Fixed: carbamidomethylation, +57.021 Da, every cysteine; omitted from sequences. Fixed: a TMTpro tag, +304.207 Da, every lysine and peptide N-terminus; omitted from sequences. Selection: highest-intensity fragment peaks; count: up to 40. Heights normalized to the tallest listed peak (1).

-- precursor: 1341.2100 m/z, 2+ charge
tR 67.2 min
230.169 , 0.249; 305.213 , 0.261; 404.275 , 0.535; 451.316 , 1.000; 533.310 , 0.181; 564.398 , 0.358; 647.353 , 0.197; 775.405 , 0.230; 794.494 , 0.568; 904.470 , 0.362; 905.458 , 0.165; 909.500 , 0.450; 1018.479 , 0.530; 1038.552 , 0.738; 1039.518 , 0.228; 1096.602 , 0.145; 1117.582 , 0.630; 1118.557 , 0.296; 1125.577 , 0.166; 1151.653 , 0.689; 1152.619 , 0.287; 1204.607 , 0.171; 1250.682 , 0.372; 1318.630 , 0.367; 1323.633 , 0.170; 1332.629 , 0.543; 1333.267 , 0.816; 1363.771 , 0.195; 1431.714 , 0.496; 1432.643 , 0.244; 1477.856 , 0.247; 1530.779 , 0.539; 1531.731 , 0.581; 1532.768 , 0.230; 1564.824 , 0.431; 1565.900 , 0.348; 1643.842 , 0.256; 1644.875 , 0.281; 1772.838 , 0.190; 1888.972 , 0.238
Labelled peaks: y1 451.316, y2 564.398, y4 794.494, y5 909.500, y6 1038.552, y7 1151.653, y8 1250.682, y9 1363.771, y10 1477.856, b1 404.275, b2 533.310, b3 647.353, b4 775.405, b5 904.470, b7 1117.582, b8 1204.607, b9 1318.630, b10 1431.714, b11 1530.779, y14-18 1888.972, tag ion 305.213
Peptide: VENQENVSNLVIEDTELK [high, 99%]
Molecular formula: C103[13C]14H195N25[15N]4O41
Calculated mass: 2680.4416 Da
Precursor mass error: -13.5 ppm
Matched intensity: 59%
Bond coverage: 15 of 17
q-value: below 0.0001
Taxon: Homo sapiens
Observed mass: 2680.405 Da

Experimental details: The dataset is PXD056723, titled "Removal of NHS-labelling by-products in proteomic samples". Organisms in this study: Homo sapiens and Bos taurus. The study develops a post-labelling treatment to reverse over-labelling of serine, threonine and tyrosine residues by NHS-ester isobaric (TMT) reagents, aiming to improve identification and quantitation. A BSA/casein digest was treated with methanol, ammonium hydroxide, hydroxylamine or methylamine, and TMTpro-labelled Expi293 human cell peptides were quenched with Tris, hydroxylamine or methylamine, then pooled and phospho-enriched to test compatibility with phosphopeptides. Recorded for this sample: strain: Expi293; material: cell line tryptic peptides; treatment: Tris quench. The digest was prepared with trypsin. Fragmentation was carried out by HCD, with Orbitrap Ascend as the instrument.